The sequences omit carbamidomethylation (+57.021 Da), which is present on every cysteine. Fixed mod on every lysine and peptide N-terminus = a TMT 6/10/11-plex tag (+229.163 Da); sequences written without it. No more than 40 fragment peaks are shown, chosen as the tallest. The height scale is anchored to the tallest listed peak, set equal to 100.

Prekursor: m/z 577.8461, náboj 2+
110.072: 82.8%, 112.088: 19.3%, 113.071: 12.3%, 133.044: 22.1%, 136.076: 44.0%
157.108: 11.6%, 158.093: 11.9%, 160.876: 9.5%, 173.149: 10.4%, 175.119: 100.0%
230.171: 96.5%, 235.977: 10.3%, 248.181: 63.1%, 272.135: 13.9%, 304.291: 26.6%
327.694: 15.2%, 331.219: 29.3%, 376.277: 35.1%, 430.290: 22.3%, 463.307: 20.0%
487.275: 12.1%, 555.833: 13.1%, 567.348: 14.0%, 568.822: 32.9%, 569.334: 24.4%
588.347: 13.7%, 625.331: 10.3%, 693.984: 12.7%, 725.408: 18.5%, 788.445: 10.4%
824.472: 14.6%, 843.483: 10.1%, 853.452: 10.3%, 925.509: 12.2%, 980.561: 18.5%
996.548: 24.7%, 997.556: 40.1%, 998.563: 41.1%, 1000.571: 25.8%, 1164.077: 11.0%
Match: TVHSVINR 0.60; or TVHSVLNR 0.35
The I/L forms fit the peaks equally well.
Measured neutral mass: 1153.678 Da
Fragment assignments, taking the likeliest candidate:
ion	m/z
imm H	110.072
imm R-NH3	112.088
y1-H2O	157.108
y1-NH3	158.093
y1	175.119
tag ion	230.171
y2-NH3	272.135
b4^2+	327.694
b1	331.219
b2	430.290
b3	567.348
parent-NH3^2+	569.334
y5	588.347
y6	725.408
y7	824.472

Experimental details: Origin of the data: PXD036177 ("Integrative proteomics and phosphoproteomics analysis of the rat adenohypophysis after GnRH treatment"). The biological source of the sample is Rattus norvegicus. The sample: material: adenohypophysis; multiplexed conditions: negative control and GnRH (gonadorelin) treated. Peptides were produced with trypsin as the protease. Instrument and fragmentation method: Q Exactive HF, HCD.